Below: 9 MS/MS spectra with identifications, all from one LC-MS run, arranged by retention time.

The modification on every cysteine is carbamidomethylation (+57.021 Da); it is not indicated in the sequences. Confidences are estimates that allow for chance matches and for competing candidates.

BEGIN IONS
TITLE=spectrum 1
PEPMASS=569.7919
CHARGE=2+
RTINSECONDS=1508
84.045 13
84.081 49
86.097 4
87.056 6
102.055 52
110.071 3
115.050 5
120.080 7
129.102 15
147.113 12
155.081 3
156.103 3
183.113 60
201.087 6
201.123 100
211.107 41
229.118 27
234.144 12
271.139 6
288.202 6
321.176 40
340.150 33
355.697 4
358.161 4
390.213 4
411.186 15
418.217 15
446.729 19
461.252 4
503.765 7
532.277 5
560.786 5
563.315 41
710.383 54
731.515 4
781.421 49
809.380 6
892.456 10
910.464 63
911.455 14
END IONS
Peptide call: EVEAFK(+114.04)SSK (very strong)
Protein match: Opioid growth factor receptor (Ogfr, Q99PG2)
Position in protein: 143-151
Neutral mass: 1137.569 Da
Order not shown by the fragments: E1-V2
Ions assigned: 84.045 = immonium E-H2O, 84.081 = immonium K-NH3, 102.055 = a1, 120.080 = immonium F, 129.102 = y1-H2O, 147.113 = y1, 201.087 = internal-EA, 201.123 = a2, 211.107 = b2-H2O, 229.118 = b2, 234.144 = y2, 321.176 = y3, 340.150 = b3-H2O, 355.697 = y5++, 358.161 = b3, 390.213 = internal-FK(+114.04), 411.186 = b4-H2O, 446.729 = y7-H2O++, 461.252 = internal-AFK(+114.04), 560.786 = p-H2O++, 563.315 = y4, 710.383 = y5, 781.421 = y6, 892.456 = y7-H2O, 910.464 = y7

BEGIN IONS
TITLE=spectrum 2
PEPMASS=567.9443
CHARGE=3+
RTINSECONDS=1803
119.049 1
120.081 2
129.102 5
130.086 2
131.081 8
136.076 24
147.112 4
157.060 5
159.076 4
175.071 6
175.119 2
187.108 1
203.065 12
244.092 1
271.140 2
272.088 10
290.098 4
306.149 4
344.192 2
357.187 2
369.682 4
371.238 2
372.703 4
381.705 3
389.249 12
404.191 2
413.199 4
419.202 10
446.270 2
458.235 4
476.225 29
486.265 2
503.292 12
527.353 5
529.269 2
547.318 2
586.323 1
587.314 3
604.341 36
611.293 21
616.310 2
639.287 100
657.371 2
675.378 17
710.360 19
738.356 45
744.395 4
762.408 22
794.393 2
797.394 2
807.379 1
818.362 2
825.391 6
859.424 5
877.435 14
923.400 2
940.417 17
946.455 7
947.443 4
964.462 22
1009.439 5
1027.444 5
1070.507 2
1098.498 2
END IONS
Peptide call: RFDGYVSDSATNK(+114.04)K (very strong)
Protein match: Long-chain fatty acid transport protein 1 (Slc27a1, Q60714)
Position in protein: 462-475
Neutral mass: 1700.811 Da
Order not shown by the fragments: R1-D3
Ions assigned: 120.081 = immonium F, 129.102 = y1-H2O, 130.086 = y1-NH3, 131.081 = internal-SA-CO, 136.076 = immonium Y, 147.112 = y1, 159.076 = internal-SA, 175.071 = internal-SD-CO, 187.108 = internal-VS, 203.065 = internal-SD, 272.088 = internal-SDS-H2O, 290.098 = internal-SDS, 357.187 = internal-NK(+114.04), 369.682 = b6++, 371.238 = y2-H2O, 372.703 = y6-H2O++, 381.705 = y6++, 389.249 = y2, 404.191 = b7-H2O++, 413.199 = b7++, 419.202 = b3, 458.235 = internal-TNK(+114.04), 476.225 = b4, 486.265 = y3-NH3, 503.292 = y3, 529.269 = internal-ATNK(+114.04), 586.323 = y4-H2O, 587.314 = y4-NH3, 604.341 = y4, 611.293 = a5, 639.287 = b5, 657.371 = y5-H2O, 675.378 = y5, 710.360 = a6, 738.356 = b6, 744.395 = y6-H2O, 762.408 = y6, 797.394 = a7, 807.379 = b7-H2O, 825.391 = b7, 859.424 = y7-H2O, 877.435 = y7, 940.417 = b8, 946.455 = y8-H2O, 947.443 = y8-NH3, 964.462 = y8, 1009.439 = b9-H2O, 1027.444 = b9

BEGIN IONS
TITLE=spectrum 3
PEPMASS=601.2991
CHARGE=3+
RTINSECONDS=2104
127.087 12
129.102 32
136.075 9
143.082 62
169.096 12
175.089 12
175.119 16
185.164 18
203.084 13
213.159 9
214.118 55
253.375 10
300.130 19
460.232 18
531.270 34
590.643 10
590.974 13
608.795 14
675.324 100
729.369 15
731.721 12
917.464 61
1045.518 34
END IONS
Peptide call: AAAMANNLQK(+114.04)GSAGPMR (very strong)
Protein match: RNA-binding protein 39 (Rbm39, Q8VH51)
Position in protein: 235-251
Neutral mass: 1800.875 Da
Order not shown by the fragments: A5-L8, G11-S12, G14-M16
Ions assigned: 143.082 = b2, 175.089 = internal-AM-CO, 175.119 = y1, 203.084 = internal-AM, 214.118 = b3, 300.130 = internal-ANN, 460.232 = y4, 531.270 = y5, 675.324 = y7, 729.369 = y13++, 917.464 = y8, 1045.518 = y9

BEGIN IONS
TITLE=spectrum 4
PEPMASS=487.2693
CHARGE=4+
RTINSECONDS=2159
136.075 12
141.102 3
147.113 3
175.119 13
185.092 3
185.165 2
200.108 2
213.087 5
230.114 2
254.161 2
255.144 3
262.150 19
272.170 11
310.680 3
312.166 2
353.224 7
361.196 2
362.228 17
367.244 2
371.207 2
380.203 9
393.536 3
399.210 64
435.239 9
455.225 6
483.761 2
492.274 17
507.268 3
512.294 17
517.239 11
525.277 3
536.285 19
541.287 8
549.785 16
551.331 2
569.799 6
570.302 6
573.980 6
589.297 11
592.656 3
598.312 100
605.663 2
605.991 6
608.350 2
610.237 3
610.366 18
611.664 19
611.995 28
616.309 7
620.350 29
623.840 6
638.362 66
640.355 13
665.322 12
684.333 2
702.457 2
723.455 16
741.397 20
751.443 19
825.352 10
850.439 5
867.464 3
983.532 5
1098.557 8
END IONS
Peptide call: LPRPSSLPDK(+114.04)TQLHSR (very strong)
Protein match: Fermitin family homolog 3 (Fermt3, Q8K1B8)
Position in protein: 213-228
Neutral mass: 1945.048 Da
Order not shown by the fragments: P2-R3, P4-S5
Ions assigned: 175.119 = y1, 185.092 = internal-PS, 200.108 = y3++, 213.087 = internal-PD, 230.114 = internal-TQ, 254.161 = internal-PR, 262.150 = y2, 310.680 = b6-H2O++, 312.166 = y5-NH3++, 367.244 = b3, 371.207 = y6++, 399.210 = y3, 455.225 = internal-PDK(+114.04), 483.761 = y7-NH3++, 492.274 = y7++, 512.294 = y4, 525.277 = internal-PRPSS, 549.785 = y8++, 551.331 = b5, 598.312 = y9++, 610.366 = a6, 611.664 = y15+++, 611.995 = y15+++ isotope, 620.350 = b6-H2O, 638.362 = b6, 640.355 = y5, 684.333 = internal-PDK(+114.04)TQ, 723.455 = a7, 741.397 = y6, 751.443 = b7, 983.532 = y7, 1098.557 = y8

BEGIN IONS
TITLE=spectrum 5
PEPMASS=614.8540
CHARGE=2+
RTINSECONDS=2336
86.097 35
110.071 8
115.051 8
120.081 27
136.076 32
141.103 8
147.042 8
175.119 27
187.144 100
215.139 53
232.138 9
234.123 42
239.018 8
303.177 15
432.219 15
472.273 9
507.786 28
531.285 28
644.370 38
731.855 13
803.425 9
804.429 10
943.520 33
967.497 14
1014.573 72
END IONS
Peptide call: TLAGK(+114.04)LVEQR (very strong)
Protein match: Elongator complex protein 1 (Elp1, Q7TT37)
Position in protein: 1052-1061
Neutral mass: 1227.693 Da
Order not shown by the fragments: T1-L2, G4-K5
Ions assigned: 86.097 = immonium L/I, 175.119 = y1, 187.144 = a2, 215.139 = b2, 303.177 = y2, 432.219 = y3, 472.273 = y7++, 507.786 = y8++, 531.285 = y4, 644.370 = y5, 943.520 = y7, 1014.573 = y8

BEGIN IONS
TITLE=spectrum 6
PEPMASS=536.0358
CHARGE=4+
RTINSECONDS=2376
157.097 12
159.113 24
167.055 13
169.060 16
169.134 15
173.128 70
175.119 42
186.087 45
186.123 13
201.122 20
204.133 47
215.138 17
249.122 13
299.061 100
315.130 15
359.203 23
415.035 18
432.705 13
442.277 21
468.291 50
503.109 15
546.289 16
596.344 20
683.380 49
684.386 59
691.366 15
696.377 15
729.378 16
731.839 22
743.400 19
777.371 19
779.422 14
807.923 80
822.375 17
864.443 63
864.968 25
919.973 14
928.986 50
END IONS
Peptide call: VGQEIEVRPGIVSK(+114.04)DSEGK (strong)
Protein match: Eukaryotic translation initiation factor 2 subunit 3, X-linked (Eif2s3x, Q9Z0N1)
Position in protein: 290-308
Neutral mass: 2140.114 Da
Order not shown by the fragments: V1-G2, E4-I5, V7-V12, K14-E17, G18-K19
Ions assigned: 157.097 = b2, 186.123 = y2-H2O, 204.133 = y2, 315.130 = internal-GQE, 432.705 = y7++, 743.400 = y13++, 777.371 = y6, 807.923 = y14++, 919.973 = y16-H2O++, 928.986 = y16++

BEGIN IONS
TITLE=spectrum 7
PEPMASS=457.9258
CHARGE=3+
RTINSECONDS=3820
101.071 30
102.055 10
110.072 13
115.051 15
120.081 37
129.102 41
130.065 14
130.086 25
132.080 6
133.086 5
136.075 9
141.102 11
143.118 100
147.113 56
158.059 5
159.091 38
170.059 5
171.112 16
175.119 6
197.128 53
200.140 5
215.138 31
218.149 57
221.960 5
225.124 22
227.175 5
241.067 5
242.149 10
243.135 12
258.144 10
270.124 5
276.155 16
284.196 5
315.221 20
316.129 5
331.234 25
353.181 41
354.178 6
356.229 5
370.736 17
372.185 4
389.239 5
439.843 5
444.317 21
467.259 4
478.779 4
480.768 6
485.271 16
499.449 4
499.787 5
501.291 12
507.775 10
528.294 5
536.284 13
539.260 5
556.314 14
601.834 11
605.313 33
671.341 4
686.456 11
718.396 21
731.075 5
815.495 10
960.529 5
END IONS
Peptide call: ELQWEK(+114.04)LIAK (very strong)
Protein match: Focadhesin (Focad, A2AKG8)
Position in protein: 578-587
Neutral mass: 1370.756 Da
Order not shown by the fragments: E1-L2
Ions assigned: 101.071 = immonium Q, 102.055 = a1, 129.102 = y1-H2O, 130.086 = y1-NH3, 147.113 = y1, 159.091 = immonium W, 200.140 = y2-H2O, 215.138 = a2, 218.149 = y2, 225.124 = b2-H2O, 243.135 = b2, 331.234 = y3, 353.181 = b3-H2O, 444.317 = y4, 467.259 = internal-EK(+114.04)L-H2O, 485.271 = internal-EK(+114.04)L, 501.291 = y7++, 539.260 = b4-H2O, 556.314 = y8-H2O++, 686.456 = y5, 815.495 = y6

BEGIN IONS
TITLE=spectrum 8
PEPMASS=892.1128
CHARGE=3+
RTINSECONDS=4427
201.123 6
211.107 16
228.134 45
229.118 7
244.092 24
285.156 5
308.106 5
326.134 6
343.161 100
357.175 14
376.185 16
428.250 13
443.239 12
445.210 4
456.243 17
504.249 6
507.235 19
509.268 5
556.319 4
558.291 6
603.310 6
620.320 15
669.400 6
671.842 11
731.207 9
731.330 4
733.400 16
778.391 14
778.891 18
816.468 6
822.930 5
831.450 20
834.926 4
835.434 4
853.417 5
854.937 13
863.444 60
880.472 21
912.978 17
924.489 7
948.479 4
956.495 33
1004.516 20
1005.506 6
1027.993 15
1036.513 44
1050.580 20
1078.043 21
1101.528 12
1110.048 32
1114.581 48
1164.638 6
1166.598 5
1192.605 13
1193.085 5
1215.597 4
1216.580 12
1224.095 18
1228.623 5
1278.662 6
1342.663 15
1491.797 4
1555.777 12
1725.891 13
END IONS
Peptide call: VQDLFCSVGLNVNNPHFLIM(+15.99)QGR (very strong)
Protein match: Structural maintenance of chromosomes protein 2 (Smc2, Q8CG48)
Position in protein: 127-149
Neutral mass: 2673.317 Da
Order not shown by the fragments: V1-Q2, N11-V12, M20-R23
Ions assigned: 201.123 = internal-DL-CO, 211.107 = b2-NH3, 228.134 = b2, 229.118 = internal-DL, 244.092 = internal-QD, 285.156 = internal-GLN, 308.106 = internal-FC, 326.134 = b3-NH3, 343.161 = b3, 357.175 = internal-QDL, 376.185 = internal-DLF, 428.250 = a4, 443.239 = y4-CH4SO, 456.243 = b4, 507.235 = y4, 509.268 = y8++, 556.319 = y5-CH4SO, 603.310 = b5, 620.320 = y5, 669.400 = y6-CH4SO, 671.842 = y11++, 733.400 = y6, 778.391 = y13++, 778.891 = y13++ isotope, 816.468 = y7-CH4SO, 831.450 = y15-CH4SO++, 834.926 = y14++, 835.434 = y14++ isotope, 854.937 = y15-NH3++, 863.444 = y15++, 880.472 = y7, 912.978 = y16++, 956.495 = y17++, 1004.516 = y18-CH4SO++, 1027.993 = b18++, 1036.513 = y18++, 1050.580 = y9-CH4SO, 1078.043 = y19-CH4SO++, 1101.528 = b10-H2O, 1110.048 = y19++, 1114.581 = y9, 1166.598 = y20++, 1215.597 = b11-H2O, 1216.580 = b11-NH3, 1224.095 = y21++, 1228.623 = y10, 1278.662 = y11-CH4SO, 1342.663 = y11, 1555.777 = y13, 1725.891 = y15

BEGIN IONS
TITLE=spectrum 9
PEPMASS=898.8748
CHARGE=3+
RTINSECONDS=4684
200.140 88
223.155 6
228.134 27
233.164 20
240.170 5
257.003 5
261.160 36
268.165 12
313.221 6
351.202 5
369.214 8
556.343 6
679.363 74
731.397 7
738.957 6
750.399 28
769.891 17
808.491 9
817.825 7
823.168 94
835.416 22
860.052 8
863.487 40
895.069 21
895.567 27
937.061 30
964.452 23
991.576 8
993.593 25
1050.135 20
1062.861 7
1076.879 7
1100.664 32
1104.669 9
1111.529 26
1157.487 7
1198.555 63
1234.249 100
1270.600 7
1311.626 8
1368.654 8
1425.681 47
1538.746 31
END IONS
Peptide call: NIPGITLLNVSKLNILKLAPGGHVGR (strong)
Protein match: Large ribosomal subunit protein uL4 (Rpl4, Q9D8E6)
Position in protein: 223-248
Neutral mass: 2693.603 Da
Order not shown by the fragments: N1-I2, P3-I5, N9-I15, P20-R26
Ions assigned: 200.140 = a2, 228.134 = b2, 268.165 = internal-IPG, 313.221 = internal-KLA, 369.214 = internal-PGIT, 679.363 = y7, 750.399 = y8, 823.168 = y24+++, 863.487 = y9, 937.061 = y18++, 991.576 = y10, 993.593 = y19++, 1050.135 = y20++, 1100.664 = y21++, 1104.669 = y11, 1234.249 = y24++

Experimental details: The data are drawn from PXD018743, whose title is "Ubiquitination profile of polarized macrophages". The sample under study is from Mus musculus. Urea lysis, DTT reduction, iodoacetamide alkylation, trypsin digestion, C18 desalting, K-ε-GG antibody enrichment (PTMScan); nanoLC on 30 cm C18 column, Q Exactive Plus data-dependent top 10, positive mode. Experimental condition: material: macrophages; treatment: interleukin-4; extract: K-ε-GG ubiquitin remnant peptide enrichment. Proteolytic enzyme: trypsin. Fragmentation method: HCD.